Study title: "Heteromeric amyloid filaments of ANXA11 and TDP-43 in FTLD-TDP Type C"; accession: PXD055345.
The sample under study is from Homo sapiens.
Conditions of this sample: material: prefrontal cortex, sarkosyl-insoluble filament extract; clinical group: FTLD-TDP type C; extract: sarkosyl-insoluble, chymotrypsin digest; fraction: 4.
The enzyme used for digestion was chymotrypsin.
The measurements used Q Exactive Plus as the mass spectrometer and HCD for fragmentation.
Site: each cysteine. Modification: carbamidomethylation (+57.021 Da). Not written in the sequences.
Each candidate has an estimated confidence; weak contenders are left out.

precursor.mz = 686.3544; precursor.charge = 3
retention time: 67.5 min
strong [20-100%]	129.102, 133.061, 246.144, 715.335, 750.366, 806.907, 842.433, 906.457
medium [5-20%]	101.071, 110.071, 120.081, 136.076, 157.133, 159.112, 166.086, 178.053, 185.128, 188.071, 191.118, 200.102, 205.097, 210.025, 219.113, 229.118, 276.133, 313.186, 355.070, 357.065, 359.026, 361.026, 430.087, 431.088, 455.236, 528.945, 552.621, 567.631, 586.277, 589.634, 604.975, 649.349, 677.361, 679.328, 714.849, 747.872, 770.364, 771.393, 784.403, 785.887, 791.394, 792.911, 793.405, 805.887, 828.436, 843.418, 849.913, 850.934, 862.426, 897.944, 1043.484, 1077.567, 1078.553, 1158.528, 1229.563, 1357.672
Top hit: AFVHMEKEADAKAAIAQLN (confidence 99%)
Elemental formula: C90H145N25O28S
Theoretical neutral mass: 2056.0412 Da
Precursor mass error: +0.1 ppm
Matched intensity: 60%
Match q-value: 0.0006
Fragment matches: 101.071 = immonium Q | 110.071 = immonium H | 120.081 = immonium F | 133.061 = y1+ | 157.133 = internal-AI-CO | 185.128 = internal-AI | 191.118 = a2+ | 200.102 = internal-AQ | 219.113 = b2+ | 229.118 = y2-NH3+ | 246.144 = y2+ | 313.186 = internal-IAQ | 455.236 = b4+ | 586.277 = b5+ | 679.328 = b12++ | 714.849 = b13++ | 715.335 = b6+ | 750.366 = b14++ | 792.911 = y15-H2O++ | 793.405 = y15-NH3++ | 806.907 = b15++ | 842.433 = b16++ | 843.418 = b7+ | 897.944 = b17-NH3++ | 906.457 = b17++ | 1043.484 = b9+ | 1158.528 = b10+ | 1229.563 = b11+ | 1357.672 = b12+